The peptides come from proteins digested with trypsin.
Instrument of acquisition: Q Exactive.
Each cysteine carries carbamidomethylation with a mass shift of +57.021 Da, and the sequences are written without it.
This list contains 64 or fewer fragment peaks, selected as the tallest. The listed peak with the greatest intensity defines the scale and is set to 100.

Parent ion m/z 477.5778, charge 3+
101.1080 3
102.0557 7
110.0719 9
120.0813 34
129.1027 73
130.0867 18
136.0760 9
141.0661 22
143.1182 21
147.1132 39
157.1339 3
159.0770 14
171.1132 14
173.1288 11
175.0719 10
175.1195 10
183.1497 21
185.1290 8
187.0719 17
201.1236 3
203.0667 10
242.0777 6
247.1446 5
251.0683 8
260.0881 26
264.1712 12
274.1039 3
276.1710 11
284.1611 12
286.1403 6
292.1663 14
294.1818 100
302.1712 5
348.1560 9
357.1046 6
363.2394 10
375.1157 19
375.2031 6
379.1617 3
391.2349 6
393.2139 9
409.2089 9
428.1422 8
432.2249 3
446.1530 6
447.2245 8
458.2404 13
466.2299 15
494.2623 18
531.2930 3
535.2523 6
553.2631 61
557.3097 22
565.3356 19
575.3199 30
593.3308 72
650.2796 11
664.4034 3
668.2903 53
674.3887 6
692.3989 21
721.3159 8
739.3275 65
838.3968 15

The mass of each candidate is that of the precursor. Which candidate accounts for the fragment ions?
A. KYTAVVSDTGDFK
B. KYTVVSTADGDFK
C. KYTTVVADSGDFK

KYTTVVADSGDFK, labeled C. Match counts for b and y ions: 6 for A, 6 for B and 13 for C.

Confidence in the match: secure
Assigned peaks:
101.1080 a1
120.0813 imm. F
129.1027 y1-H2O
130.0867 y1-NH3
136.0760 imm. Y
143.1182 VA-CO internal
147.1132 y1
159.0770 AD-CO internal
171.1132 VA internal
173.1288 TV-CO internal
175.0719 DS-CO internal
187.0719 AD internal
201.1236 TV internal
203.0667 DS internal
242.0777 DSG-H2O internal
260.0881 DSG internal
264.1712 a2
274.1039 ADS internal
276.1710 y2-H2O
284.1611 TTV-H2O internal
286.1403 VAD internal
292.1663 b2
294.1818 y2
302.1712 TTV internal
375.1157 DSGD internal
375.2031 b3-H2O
393.2139 b3
409.2089 y3
466.2299 y4
494.2623 b4
535.2523 y5-H2O
553.2631 y5
565.3356 a5
575.3199 b5-H2O
593.3308 b5
650.2796 y6-H2O
664.4034 a6
668.2903 y6
674.3887 b6-H2O
692.3989 b6
721.3159 y7-H2O
739.3275 y7
838.3968 y8